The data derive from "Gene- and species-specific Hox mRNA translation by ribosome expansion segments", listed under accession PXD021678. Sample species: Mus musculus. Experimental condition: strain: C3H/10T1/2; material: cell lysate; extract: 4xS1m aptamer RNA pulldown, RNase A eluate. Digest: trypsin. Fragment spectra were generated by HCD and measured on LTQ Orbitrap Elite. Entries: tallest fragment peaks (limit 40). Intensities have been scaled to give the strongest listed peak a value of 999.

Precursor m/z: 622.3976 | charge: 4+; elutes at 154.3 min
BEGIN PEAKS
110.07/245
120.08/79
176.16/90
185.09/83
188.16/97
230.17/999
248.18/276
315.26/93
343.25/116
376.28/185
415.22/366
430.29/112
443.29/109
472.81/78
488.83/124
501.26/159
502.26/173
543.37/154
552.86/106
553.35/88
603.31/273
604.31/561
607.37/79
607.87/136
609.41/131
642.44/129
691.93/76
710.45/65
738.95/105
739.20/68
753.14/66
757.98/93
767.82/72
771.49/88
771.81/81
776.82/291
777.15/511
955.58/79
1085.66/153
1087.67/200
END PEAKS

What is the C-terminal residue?
K, that is, lysine.

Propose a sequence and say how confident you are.
(tmt)-LSLVSRSPSLLQSGVK(tmt)K(tmt) (99%)

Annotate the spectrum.
- tag ion, 230.17
- a(1), 315.26
- b(1), 343.25
- y(1), 376.28
- b(2), 430.29
- b(6)^2+, 443.29
- y(5)^2+, 488.83
- b(3), 543.37
- y(6)^2+, 552.86
- y(7)^2+, 609.41
- b(4), 642.44
- b(11)^2+, 691.93
- y(10)^2+, 757.98
- b(7)-NH3, 955.58